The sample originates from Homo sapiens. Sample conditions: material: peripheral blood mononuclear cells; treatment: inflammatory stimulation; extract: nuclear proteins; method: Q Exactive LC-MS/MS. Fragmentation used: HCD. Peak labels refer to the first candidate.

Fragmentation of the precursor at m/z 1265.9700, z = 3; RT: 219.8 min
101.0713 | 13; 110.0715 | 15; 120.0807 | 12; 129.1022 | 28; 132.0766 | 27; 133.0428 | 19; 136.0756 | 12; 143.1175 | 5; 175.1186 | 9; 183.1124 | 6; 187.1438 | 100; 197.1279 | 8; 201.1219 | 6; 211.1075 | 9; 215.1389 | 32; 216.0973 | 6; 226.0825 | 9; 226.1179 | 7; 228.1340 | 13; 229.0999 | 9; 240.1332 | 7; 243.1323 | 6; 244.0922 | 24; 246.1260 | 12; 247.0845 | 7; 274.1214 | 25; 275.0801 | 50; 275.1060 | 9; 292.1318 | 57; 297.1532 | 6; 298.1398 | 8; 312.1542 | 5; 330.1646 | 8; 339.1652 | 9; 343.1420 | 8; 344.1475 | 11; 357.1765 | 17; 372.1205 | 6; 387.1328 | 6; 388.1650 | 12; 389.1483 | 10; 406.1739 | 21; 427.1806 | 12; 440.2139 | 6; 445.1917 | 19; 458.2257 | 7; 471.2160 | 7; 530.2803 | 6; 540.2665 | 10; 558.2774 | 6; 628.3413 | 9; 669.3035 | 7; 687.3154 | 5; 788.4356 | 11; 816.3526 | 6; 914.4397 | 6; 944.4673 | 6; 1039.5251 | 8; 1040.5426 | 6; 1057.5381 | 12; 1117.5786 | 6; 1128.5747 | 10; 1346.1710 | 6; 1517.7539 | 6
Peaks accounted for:
292.13 y2
406.17 y3
215.14 b2
330.16 b3
445.19 b4
558.28 b5
687.32 b6
816.35 b7
944.47 b8
1057.54 b9
1128.57 b10
914.44 b16(2+)
1117.58 b20(2+)
1346.17 b24(2+)
274.12 y2-H2O
388.17 y3-H2O
389.15 y3-NH3
197.13 b2-H2O
312.15 b3-H2O
427.18 b4-H2O
540.27 b5-H2O
669.30 b6-H2O
1039.53 b9-H2O
187.14 a2
530.28 a5
216.10 int. EN-CO
226.08 int. EN-H2O
228.13 int. LN
243.13 int. LE
244.09 int. EN
247.08 int. NC[Carbamidomethyl]-CO
275.08 int. NC[Carbamidomethyl]
357.18 int. LDQ
458.23 int. AKEE
471.22 int. NELN
101.07 Q immonium
110.07 H immonium
133.04 C(cam) immonium
Ranked matches:
#1 TIDDLEEKLAQAKEENVGLHQTLDQTLNELNC[Carbamidomethyl]I selected as M+1: fairly high, 85%
Formula: C160H264N44O60S
Theoretical neutral mass: 3793.8680 Da
Matched intensity: 70%
Bonds covered: 14 of 32
Organism: Homo sapiens
Precursor neutral mass: 3794.888 Da (M+1 peak)